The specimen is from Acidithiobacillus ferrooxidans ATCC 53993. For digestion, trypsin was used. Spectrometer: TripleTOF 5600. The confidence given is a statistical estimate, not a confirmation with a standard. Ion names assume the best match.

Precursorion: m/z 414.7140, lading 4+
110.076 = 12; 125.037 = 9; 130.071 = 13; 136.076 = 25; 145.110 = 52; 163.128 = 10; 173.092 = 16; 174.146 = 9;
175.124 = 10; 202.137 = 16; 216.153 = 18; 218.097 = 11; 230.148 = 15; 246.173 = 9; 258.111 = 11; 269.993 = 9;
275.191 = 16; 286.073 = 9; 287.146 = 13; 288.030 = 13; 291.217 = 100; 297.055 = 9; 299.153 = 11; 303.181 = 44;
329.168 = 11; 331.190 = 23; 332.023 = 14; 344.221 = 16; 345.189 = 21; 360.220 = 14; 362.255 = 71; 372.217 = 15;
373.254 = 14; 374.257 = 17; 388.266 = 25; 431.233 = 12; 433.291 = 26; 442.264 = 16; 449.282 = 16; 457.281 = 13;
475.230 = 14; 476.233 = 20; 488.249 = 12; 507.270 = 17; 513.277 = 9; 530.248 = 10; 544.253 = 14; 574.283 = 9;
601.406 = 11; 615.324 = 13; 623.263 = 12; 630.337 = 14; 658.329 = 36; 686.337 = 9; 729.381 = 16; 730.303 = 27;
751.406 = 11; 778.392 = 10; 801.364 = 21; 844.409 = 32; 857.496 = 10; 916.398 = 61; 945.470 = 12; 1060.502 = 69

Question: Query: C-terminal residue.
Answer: The residue is lysine (K).

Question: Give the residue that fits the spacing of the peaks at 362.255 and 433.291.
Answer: The gap equals 71.036 and corresponds to alanine (A), which has a residue mass of 71.037.

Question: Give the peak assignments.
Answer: y1 (291.217); y2 (362.255); y3 (433.291); b1 (331.190); b7 (945.470); b8 (1060.502); imm. Y (136.076); intact tag (145.110)

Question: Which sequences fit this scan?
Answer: (+144.10)-WASQGRDDYAAK(+144.10) (high)

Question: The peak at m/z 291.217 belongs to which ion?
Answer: Ion: y1. m/z: 291.217. Corresponds to the last residue (K), charge 1+.